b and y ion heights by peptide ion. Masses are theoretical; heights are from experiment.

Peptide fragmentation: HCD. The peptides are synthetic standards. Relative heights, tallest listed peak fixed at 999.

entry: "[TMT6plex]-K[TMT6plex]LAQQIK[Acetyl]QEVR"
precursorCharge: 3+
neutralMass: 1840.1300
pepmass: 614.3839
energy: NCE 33
mzs: [1254.7164, 1141.6324, 1140.7505, 1070.5953, 1027.6664, 942.5367, 899.6078, 834.0164, 814.4781, 784.4822, 719.9609, 701.3940, 700.5121, 655.9316, 587.4281, 570.8789, 531.2885, 514.3369, 450.3076, 407.7427, 403.2299, 386.2783, 351.2007, 350.7597, 294.2177, 274.1874, 175.1190]
intensities: [50, 80, 40, 120, 50, 110, 50, 110, 170, 480, 250, 300, 40, 380, 80, 380, 120, 689, 410, 20, 60, 470, 30, 270, 170, 999, 400]
label: ["y10", "y9", "b6", "y8", "b5", "y7", "b4", "b10^2+", "y6", "b9^2+", "b8^2+", "y5", "b2", "b7^2+", "b1", "b6^2+", "y4", "b5^2+", "b4^2+", "y6^2+", "y3", "b3^2+", "y5^2+", "b2^2+", "b1^2+", "y2", "y1"]

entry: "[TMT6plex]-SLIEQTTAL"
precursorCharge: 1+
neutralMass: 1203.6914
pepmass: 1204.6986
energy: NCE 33
mzs: [1073.6040, 1002.5669, 901.5192, 800.4716, 672.4130, 543.3704, 430.2863, 317.2022]
intensities: [280, 390, 529, 689, 999, 769, 819, 300]
label: ["b8", "b7", "b6", "b5", "b4", "b3", "b2", "b1"]

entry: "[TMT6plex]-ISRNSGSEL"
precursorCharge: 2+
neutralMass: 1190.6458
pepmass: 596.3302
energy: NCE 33
mzs: [1060.5585, 931.5159, 849.4061, 606.2729, 586.3874, 530.7828, 466.2616, 430.2863, 422.7455, 394.2348, 350.7188, 348.1765, 343.2543, 261.1445, 132.1019]
intensities: [20, 30, 120, 20, 40, 999, 120, 30, 40, 80, 140, 20, 140, 40, 70]
label: ["b8", "b7", "y8", "y6", "b3", "b8^2+", "b7^2+", "b2", "b6^2+", "b5^2+", "b4^2+", "y3", "b1", "y2", "y1"]

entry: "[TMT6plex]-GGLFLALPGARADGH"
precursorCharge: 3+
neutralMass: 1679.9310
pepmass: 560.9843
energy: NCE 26
mzs: [964.4959, 901.5709, 893.4588, 788.4868, 780.3748, 734.9273, 717.4497, 683.3220, 626.3005, 604.3656, 482.7516, 457.2972, 447.2330, 390.6910, 213.0982, 156.0768]
intensities: [40, 200, 50, 659, 999, 80, 230, 70, 20, 290, 20, 40, 100, 769, 90, 60]
label: ["y10", "b7", "y9", "b6", "y8", "b13^2+", "b5", "y7", "y6", "b4", "y10^2+", "b3", "y9^2+", "y8^2+", "y2", "y1"]

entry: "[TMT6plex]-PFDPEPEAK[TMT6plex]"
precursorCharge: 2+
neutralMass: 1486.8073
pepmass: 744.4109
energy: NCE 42
mzs: [1041.5090, 1014.5305, 899.5035, 815.4137, 802.4508, 686.3711, 673.4082, 589.3184, 576.3555, 474.2914, 447.3128, 376.2757, 337.2077, 327.2230]
intensities: [10, 10, 260, 80, 40, 20, 629, 999, 50, 210, 420, 330, 10, 30]
label: ["b7", "y7", "y6", "b5", "y5", "b4", "y4", "b3", "y3", "b2", "y2", "y1", "y4^2+", "b1"]

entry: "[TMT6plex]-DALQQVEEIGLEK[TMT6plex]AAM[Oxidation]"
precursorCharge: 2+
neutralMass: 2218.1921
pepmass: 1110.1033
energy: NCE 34
mzs: [1690.8883, 1562.8297, 1554.8213, 1434.7711, 1425.7787, 1335.7028, 1312.6946, 1255.6731, 1206.6602, 1142.5891, 1077.6176, 1027.5803, 992.0618, 964.5335, 956.5432, 907.5120, 884.5039, 794.4280, 785.4355, 665.3854, 657.3769, 529.3184, 416.2343, 345.1971, 166.0532]
intensities: [40, 60, 120, 70, 100, 110, 140, 420, 100, 709, 310, 629, 759, 280, 699, 30, 679, 120, 969, 190, 999, 999, 909, 849, 40]
label: ["y13", "y12", "b12", "y11", "b11", "y10", "b10", "b9", "y9", "b8", "y8", "b15^2+", "b14^2+", "y7", "b13^2+", "y6", "b6", "y5", "b5", "y4", "b4", "b3", "b2", "b1", "y1"]

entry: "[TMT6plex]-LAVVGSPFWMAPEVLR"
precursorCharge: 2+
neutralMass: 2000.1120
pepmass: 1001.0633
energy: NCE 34
mzs: [1658.8723, 1587.8352, 1488.7667, 1389.6984, 1388.7598, 1332.6769, 1317.7227, 1245.6449, 1186.6823, 1148.5922, 815.4444, 756.4817, 684.4039, 669.4497, 613.3668, 612.4282, 516.3140, 513.3598, 414.2914, 387.2714, 343.2543, 288.2030, 175.1190]
intensities: [100, 80, 180, 330, 60, 70, 60, 220, 50, 20, 80, 340, 120, 240, 120, 519, 10, 999, 969, 140, 679, 40, 230]
label: ["y15", "y14", "y13", "y12", "b11", "y11", "b10", "y10", "b9", "y9", "y7", "b6", "y6", "b5", "y5", "b4", "y4", "b3", "b2", "y3", "b1", "y2", "y1"]

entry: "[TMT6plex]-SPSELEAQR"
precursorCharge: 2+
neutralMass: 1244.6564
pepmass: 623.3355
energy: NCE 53
mzs: [929.4687, 872.4563, 832.4159, 745.3839, 743.4137, 630.3297, 616.3413, 503.2572, 501.2870, 414.2550, 374.2146, 317.2022, 303.1775, 175.1190]
intensities: [30, 30, 30, 30, 80, 629, 80, 50, 210, 10, 310, 659, 90, 999]
label: ["y8", "b6", "y7", "y6", "b5", "b4", "y5", "y4", "b3", "b2", "y3", "b1", "y2", "y1"]

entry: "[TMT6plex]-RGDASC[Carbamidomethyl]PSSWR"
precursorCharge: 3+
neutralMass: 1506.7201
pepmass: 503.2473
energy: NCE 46
mzs: [1122.4633, 950.4149, 879.3777, 876.4195, 792.3458, 716.3889, 632.3151, 629.3568, 558.3197, 535.2623, 530.7558, 487.2398, 448.2303, 443.2928, 440.1925, 438.7134, 386.2713, 361.1983, 358.6981, 316.6612, 315.1821, 279.6635, 222.1500, 193.6393, 175.1190]
intensities: [30, 80, 50, 30, 60, 70, 549, 60, 170, 350, 30, 40, 130, 30, 30, 190, 50, 100, 110, 30, 70, 999, 40, 90, 509]
label: ["y10", "y8", "y7", "b6", "y6", "b5", "y5", "b4", "b3", "y4", "b8^2+", "b7^2+", "y3", "b2", "y7^2+", "b6^2+", "b1", "y2", "b5^2+", "y5^2+", "b4^2+", "b3^2+", "b2^2+", "b1^2+", "y1"]

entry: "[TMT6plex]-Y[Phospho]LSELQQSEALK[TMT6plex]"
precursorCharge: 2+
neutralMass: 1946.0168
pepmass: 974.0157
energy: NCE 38
mzs: [1571.7556, 1474.8314, 1458.6715, 1387.6344, 1361.7474, 1274.7153, 1258.5918, 1171.5598, 1145.6727, 1043.5012, 1032.5887, 915.4426, 904.5301, 802.3586, 776.4716, 689.4395, 673.3160, 586.2839, 560.3969, 489.3598, 473.1999, 376.2757]
intensities: [70, 100, 80, 100, 140, 80, 50, 180, 200, 350, 210, 420, 280, 579, 380, 200, 190, 300, 480, 440, 669, 999]
label: ["b11", "y11", "b10", "b9", "y10", "y9", "b8", "b7", "y8", "b6", "y7", "b5", "y6", "b4", "y5", "y4", "b3", "b2", "y3", "y2", "b1", "y1"]

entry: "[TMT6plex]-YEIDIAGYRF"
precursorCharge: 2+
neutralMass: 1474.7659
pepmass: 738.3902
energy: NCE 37
mzs: [1154.5931, 1083.5470, 991.5298, 954.5043, 934.5083, 863.4712, 841.4203, 750.3871, 726.3933, 655.8508, 635.3602, 613.3093, 542.2722, 522.2761, 485.2507, 393.2336, 322.1874, 166.0863]
intensities: [60, 150, 240, 130, 170, 230, 100, 999, 689, 110, 100, 70, 50, 280, 20, 140, 20, 20]
label: ["b8", "y9", "b7", "y8", "b6", "b5", "y7", "b4", "y6", "b9^2+", "b3", "y5", "y4", "b2", "y3", "b1", "y2", "y1"]